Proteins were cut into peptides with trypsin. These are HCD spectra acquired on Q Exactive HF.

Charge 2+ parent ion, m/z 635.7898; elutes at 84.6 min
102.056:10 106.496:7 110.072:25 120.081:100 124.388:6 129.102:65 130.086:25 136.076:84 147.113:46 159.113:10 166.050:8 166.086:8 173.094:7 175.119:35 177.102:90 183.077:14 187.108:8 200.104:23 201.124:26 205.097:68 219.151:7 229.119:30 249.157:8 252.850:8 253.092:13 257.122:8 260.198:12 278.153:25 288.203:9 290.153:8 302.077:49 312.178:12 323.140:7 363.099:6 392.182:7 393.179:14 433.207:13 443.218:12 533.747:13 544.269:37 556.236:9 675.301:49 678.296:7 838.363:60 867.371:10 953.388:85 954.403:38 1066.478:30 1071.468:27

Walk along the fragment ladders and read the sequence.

Precursor m/z 635.7898 at 2+ works out to 1269.565 Da neutral mass.

For the y series, read from the C-terminus and start from water plus a proton (19.018):
y1 175.119: +156.101 = R
y2 312.178: +137.059 = H
y3 443.218: +131.040 = M
y4 544.269: +101.051 = T
y5 675.301: +131.032 = M
y6 838.363: +163.062 = Y
y7 953.388: +115.025 = D
y8 1066.478: +113.090 = L/I
From the last y ion to the intact peptide (MH+): 204.09 = a gap that may be F + G (this step gives no order)

b ions in order from the N-terminus, measured from a proton (1.007):
b2 205.097: +204.090 = a gap that may be F + G (this step gives no order)
b4 433.207: +228.110 = a gap that may be D + L/I, or E + V, or M + P (this step gives no order)

These steps get as far as [gap 204.090]LDYMTMHR, leaving the gaps open. Read L as L or I.

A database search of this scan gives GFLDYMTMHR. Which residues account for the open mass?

The gap of 204.090 is GF, calculated 204.090.
Whole peptide: calculated 1269.563 Da, measured 1269.565.

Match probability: 99%
What each peak is: 120.081 -> imm F, 177.102 -> a2, 953.388 -> y7, 136.076 -> imm Y, 205.097 -> b2, 838.363 -> y6, 675.301 -> y5, 544.269 -> y4, 175.119 -> y1, 229.119 -> internal LD, 1066.478 -> y8, 201.124 -> internal LD-CO, 110.072 -> imm H, 533.747 -> y8(2+), 433.207 -> b4, 443.218 -> y3, 312.178 -> y2, 392.182 -> internal LDY